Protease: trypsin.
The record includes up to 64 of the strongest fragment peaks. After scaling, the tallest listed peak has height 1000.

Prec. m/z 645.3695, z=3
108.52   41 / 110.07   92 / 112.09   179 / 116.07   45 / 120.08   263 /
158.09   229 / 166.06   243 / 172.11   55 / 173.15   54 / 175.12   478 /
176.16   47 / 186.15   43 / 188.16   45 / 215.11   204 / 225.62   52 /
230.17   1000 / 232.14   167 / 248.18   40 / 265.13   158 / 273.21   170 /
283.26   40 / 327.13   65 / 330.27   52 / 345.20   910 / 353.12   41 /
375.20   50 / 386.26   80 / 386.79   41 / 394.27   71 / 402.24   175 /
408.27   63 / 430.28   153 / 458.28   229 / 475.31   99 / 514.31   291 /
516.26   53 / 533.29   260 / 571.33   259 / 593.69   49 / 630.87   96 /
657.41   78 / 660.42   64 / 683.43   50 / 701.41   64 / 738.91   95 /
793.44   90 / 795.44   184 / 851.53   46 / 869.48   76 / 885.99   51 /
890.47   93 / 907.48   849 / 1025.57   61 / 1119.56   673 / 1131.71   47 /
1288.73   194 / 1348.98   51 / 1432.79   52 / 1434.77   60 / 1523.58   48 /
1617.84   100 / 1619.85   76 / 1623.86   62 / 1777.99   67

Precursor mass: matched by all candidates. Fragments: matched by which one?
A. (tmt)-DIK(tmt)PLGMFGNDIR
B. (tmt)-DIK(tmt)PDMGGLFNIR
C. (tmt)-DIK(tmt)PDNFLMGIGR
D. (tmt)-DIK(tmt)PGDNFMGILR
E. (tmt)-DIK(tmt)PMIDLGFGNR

C, which is (tmt)-DIK(tmt)PDNFLMGIGR.

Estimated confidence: near certain, 99%
Assigned peaks: immonium R-NH3 (112.09), immonium F (120.08), y1-NH3 (158.09), y1 (175.12), y2-NH3 (215.11), whole tag (230.17), y2 (232.14), int(PDN) (327.13), b1 (345.20), int(NFL) (375.20), y4 (402.24), b3^2+ (408.27), a2 (430.28), b2 (458.28), b5^2+ (514.31), y5-NH3 (516.26), y5 (533.29), b6^2+ (571.33), int(IK(tmt)PD) (683.43), b8^2+ (701.41), y11^2+ (738.91), y7 (793.44), b10^2+ (795.44), y8 (907.48), y10 (1119.56), b7 (1288.73)